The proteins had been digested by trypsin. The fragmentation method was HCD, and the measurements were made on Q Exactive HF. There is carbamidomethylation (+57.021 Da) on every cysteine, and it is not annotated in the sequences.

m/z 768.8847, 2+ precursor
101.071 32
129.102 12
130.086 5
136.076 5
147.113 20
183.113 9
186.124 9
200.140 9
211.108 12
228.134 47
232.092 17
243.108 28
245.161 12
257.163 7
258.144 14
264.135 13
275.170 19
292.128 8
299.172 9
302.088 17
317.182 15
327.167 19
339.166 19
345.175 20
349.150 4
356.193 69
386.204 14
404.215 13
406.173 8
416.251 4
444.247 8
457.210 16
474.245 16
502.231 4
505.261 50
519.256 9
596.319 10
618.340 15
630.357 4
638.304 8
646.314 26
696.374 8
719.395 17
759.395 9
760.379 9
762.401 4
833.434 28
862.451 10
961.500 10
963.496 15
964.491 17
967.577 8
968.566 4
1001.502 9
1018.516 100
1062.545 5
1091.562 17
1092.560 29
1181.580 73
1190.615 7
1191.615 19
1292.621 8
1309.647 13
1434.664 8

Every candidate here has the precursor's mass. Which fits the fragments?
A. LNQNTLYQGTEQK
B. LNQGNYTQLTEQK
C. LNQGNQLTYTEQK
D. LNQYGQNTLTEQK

The answer is D. Per candidate, the matched b and y ions number 8 for A, 9 for B, 8 for C and 14 for D.

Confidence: 99%
Peak annotations:
147.113 y1
275.170 y2
404.215 y3
505.261 y4
618.340 y5
719.395 y6
833.434 y7
961.500 y8
1018.516 y9
1181.580 y10
1309.647 y11
228.134 b2
356.193 b3
519.256 b4
129.102 y1-H2O
130.086 y1-NH3
257.163 y2-H2O
258.144 y2-NH3
386.204 y3-H2O
1001.502 y9-NH3
1292.621 y11-NH3
646.314 y11-H2O++
211.108 b2-NH3
339.166 b3-NH3
502.231 b4-NH3
200.140 a2
760.379 prec-NH3++
243.108 internal NQ
264.135 internal QY-CO
292.128 internal QY
349.150 internal QYG
406.173 internal NQY
101.071 imm. Q
136.076 imm. Y
Probably co-isolated: SGSIVQTTMRPTEK, charge 2, m/z 767.90; its peaks: b3 232.092, b4 345.175, b5 444.247, y5 630.357, y8 963.496, y10 1190.615